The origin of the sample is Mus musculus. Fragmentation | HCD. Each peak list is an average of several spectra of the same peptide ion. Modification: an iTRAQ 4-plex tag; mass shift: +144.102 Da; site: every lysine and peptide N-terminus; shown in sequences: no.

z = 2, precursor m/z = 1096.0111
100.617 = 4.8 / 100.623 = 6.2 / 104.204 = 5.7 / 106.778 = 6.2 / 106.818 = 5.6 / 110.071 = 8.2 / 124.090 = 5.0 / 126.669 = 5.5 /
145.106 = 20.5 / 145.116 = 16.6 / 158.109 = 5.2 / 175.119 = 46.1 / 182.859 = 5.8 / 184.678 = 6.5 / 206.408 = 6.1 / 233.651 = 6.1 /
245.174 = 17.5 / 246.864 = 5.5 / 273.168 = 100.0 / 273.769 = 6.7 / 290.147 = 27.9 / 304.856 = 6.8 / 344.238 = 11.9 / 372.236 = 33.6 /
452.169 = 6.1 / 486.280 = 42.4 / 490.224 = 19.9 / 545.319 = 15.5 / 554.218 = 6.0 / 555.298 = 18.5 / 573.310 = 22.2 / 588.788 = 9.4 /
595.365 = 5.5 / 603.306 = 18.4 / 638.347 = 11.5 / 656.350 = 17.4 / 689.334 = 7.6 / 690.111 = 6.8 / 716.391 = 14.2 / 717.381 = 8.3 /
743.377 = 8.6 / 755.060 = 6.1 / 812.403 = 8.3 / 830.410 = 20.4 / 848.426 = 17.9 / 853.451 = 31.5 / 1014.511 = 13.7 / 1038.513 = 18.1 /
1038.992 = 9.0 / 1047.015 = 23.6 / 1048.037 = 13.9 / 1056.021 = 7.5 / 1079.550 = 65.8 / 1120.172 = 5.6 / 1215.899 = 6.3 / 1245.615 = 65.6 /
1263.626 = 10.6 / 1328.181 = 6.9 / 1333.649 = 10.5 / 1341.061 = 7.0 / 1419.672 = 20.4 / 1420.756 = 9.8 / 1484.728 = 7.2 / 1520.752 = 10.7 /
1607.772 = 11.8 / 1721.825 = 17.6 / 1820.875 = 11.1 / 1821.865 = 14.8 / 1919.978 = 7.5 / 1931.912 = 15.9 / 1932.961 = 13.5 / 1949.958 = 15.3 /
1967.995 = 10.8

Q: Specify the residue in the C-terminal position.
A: Arginine [R].

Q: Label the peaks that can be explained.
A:
175.119	y(1)+ +R
290.147	y(2)+ +D
490.224	y(4)+ +AE
603.306	y(5)+ +L
716.391	y(6)+ +L
853.451	y(7)+ +H
1079.550	y(9)+ +PE
273.168	b(1)+ +Q
372.236	b(2)+ +V
486.280	b(3)+ +N
573.310	b(4)+ +S
848.426	b(7)+ +TSS
1245.615	y(11)-H3PO4+
1419.672	y(13)-H3PO4+
1520.752	y(14)-H3PO4+
1607.772	y(15)-H3PO4+
1721.825	y(16)-H3PO4+
1820.875	y(17)-H3PO4+
555.298	b(4)-H2O+
656.350	b(5)-H2O+
743.377	b(6)-H2O+
830.410	b(7)-H2O+
689.334	b(12)-H3PO4++
245.174	a(1)+
344.238	a(2)+
545.319	a(4)+
1047.015	p-H3PO4++
110.071	imm. H
145.106	tag ion
1821.865	y(17)-H3PO4+ isotope

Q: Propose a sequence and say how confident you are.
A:
* QVNSTSSPS[Phospho]PEHLLAEDR (prob. 0.95)

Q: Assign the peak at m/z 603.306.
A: That peak, m/z 603.306, is y(5)+: the last 5 residues (LAEDR), charge 1+.

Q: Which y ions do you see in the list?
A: y1, y2, y4, y5, y6, y7 and y9.